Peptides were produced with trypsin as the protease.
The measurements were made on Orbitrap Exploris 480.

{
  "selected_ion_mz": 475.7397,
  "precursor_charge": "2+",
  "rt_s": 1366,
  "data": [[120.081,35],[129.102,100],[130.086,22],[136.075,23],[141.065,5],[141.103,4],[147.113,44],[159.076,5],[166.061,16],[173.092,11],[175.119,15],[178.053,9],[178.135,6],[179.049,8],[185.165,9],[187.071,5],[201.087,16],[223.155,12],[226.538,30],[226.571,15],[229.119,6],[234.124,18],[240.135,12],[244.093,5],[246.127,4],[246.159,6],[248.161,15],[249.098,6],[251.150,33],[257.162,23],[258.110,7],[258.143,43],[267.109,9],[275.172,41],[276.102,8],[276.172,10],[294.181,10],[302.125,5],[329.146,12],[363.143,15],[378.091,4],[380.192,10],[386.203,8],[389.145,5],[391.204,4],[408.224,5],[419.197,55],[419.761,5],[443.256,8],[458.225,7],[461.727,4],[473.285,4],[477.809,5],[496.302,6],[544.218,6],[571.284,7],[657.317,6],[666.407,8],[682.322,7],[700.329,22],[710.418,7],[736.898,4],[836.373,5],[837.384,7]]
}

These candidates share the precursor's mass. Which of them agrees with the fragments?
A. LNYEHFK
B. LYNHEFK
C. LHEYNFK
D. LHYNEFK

LHEYNFK, labeled C.

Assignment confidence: 0.99
Assignments: immonium F = 120.081 | y1-H2O = 129.102 | y1-NH3 = 130.086 | immonium Y = 136.075 | y1 = 147.113 | a2 = 223.155 | b2 = 251.150 | y2-H2O = 276.172 | y2 = 294.181 | b3 = 380.192 | y3 = 408.224 | y6^2 = 419.197 | int. HEYN = 544.218 | y4 = 571.284 | y5-H2O = 682.322 | y5 = 700.329 | y6 = 837.384